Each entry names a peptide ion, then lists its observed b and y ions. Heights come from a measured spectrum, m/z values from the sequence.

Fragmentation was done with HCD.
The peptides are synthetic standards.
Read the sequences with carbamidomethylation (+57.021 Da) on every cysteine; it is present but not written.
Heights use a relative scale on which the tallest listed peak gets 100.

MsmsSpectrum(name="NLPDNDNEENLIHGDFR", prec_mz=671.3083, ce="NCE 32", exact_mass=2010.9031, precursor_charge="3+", productMz=np.array([175.119, 228.134, 316.151, 322.187, 325.187, 372.693, 429.235, 437.214, 440.214, 486.257, 494.236, 550.778, 615.299, 631.295, 672.321, 729.834, 744.379, 786.856, 788.355, 844.369, 845.869, 857.463, 892.895, 971.506, 1041.412, 1100.548, 1229.591, 1343.634, 1458.661, 1572.704, 1687.731]), rel_int=np.array([8.9, 20.9, 13.3, 100.0, 2.3, 3.4, 1.4, 3.4, 0.6, 2.0, 32.5, 3.2, 3.5, 66.0, 9.2, 3.9, 21.5, 10.9, 0.8, 10.4, 1.3, 6.9, 25.4, 8.7, 7.1, 7.0, 3.3, 3.7, 1.4, 0.7, 0.4]), label=["y1+", "b2+", "y5++", "y2+", "b3+", "y6++", "y7++", "y3+", "b4+", "y8++", "y4+", "y9++", "y10++", "y5+", "y11++", "y12++", "y6+", "y13++", "b14++", "y14++", "b15++", "y7+", "y15++", "y8+", "b9+", "y9+", "y10+", "y11+", "y12+", "y13+", "y14+"])

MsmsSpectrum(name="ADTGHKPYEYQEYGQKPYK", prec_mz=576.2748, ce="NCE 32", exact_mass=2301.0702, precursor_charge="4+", productMz=np.array([147.113, 187.071, 268.166, 288.119, 310.176, 360.706, 407.229, 435.215, 435.709, 442.237, 473.877, 482.199, 500.230, 506.759, 535.324, 547.239, 564.935, 570.788, 581.762, 607.633, 610.294, 645.791, 652.320, 653.320, 663.382, 672.327, 706.009, 707.347, 710.312, 716.841, 719.329, 720.404, 744.352, 791.844, 798.372, 820.355, 846.899, 870.410, 883.467, 910.946, 979.476, 999.453, 1012.510, 1140.568, 1162.516, 1290.575, 1303.632]), rel_int=np.array([37.0, 67.7, 3.5, 6.6, 17.0, 12.9, 92.4, 3.6, 3.6, 70.2, 1.6, 14.2, 12.0, 9.8, 28.7, 2.2, 15.2, 12.9, 22.6, 3.6, 21.3, 31.5, 29.0, 29.4, 10.9, 28.4, 44.6, 5.4, 43.2, 12.3, 3.6, 100.0, 26.2, 6.4, 9.8, 4.4, 44.0, 3.6, 48.9, 10.7, 1.9, 8.7, 33.2, 7.2, 4.2, 2.2, 3.6]), label=["y1+", "b2+", "y4++", "b3+", "y2+", "y6++", "y3+", "y10+++", "b8++", "y7++", "b12+++", "b5+", "b9++", "y8++", "y4+", "b14+++", "y13+++", "y9++", "b10++", "y14+++", "b6+", "b11++", "y10++", "y15+++", "y5+", "y16+++", "y17+++", "b7+", "b12++", "y11++", "b18+++", "y6+", "y18+++", "b13++", "y12++", "b14++", "y13++", "b8+", "y7+", "y14++", "y15++", "b9+", "y8+", "y9+", "b10+", "b11+", "y10+"])

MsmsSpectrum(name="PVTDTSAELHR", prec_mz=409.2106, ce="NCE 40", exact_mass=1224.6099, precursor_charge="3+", productMz=np.array([156.593, 175.119, 197.128, 213.135, 277.656, 298.176, 312.178, 313.174, 356.690, 407.214, 413.203, 425.262, 514.251, 515.252, 554.305, 601.283, 625.342, 712.374, 813.421, 928.448, 1029.496]), rel_int=np.array([9.3, 100.0, 37.4, 5.4, 2.3, 18.3, 53.2, 9.7, 3.0, 3.3, 25.7, 62.9, 5.4, 1.6, 49.3, 1.7, 43.8, 35.7, 22.6, 12.6, 4.1]), label=["y2++", "y1+", "b2+", "y3++", "y4++", "b3+", "y2+", "y5++", "y6++", "y7++", "b4+", "y3+", "b5+", "y9++", "y4+", "b6+", "y5+", "y6+", "y7+", "y8+", "y9+"])

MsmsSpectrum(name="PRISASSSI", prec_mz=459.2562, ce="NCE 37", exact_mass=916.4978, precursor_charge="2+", productMz=np.array([132.102, 219.134, 227.642, 254.161, 263.161, 306.677, 367.245, 410.730, 454.277, 525.314, 612.346, 664.351, 699.378, 786.410]), rel_int=np.array([100.0, 64.6, 5.9, 38.5, 6.8, 6.1, 4.7, 1.4, 22.4, 47.5, 47.0, 5.6, 39.2, 25.3]), label=["y1+", "y2+", "b4++", "b2+", "b5++", "b6++", "b3+", "y8++", "b4+", "b5+", "b6+", "y7+", "b7+", "b8+"])

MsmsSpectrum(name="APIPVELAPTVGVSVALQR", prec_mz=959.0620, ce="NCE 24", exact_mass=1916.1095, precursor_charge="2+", productMz=np.array([175.119, 282.181, 303.178, 478.302, 487.299, 607.345, 673.399, 720.414, 720.429, 791.466, 829.489, 928.557, 1088.635, 1126.658, 1197.695, 1310.779, 1439.822, 1635.943]), rel_int=np.array([4.3, 5.4, 2.4, 2.4, 3.2, 36.3, 5.4, 26.6, 26.6, 54.5, 13.9, 2.8, 4.0, 100.0, 35.2, 14.9, 10.5, 11.1]), label=["y1+", "b3+", "y2+", "b5+", "y4+", "b6+", "y6+", "y14++", "b7+", "b8+", "y8+", "y9+", "b11+", "y11+", "y12+", "y13+", "y14+", "y16+"])

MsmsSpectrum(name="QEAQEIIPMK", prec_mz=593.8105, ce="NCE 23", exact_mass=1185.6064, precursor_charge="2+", productMz=np.array([147.113, 258.108, 329.146, 375.206, 429.741, 488.290, 601.374, 699.331, 730.417, 812.415, 858.475]), rel_int=np.array([16.1, 18.4, 4.6, 100.0, 4.8, 19.0, 12.6, 4.4, 13.4, 14.2, 6.9]), label=["y1+", "b2+", "b3+", "y3+", "y7++", "y4+", "y5+", "b6+", "y6+", "b7+", "y7+"])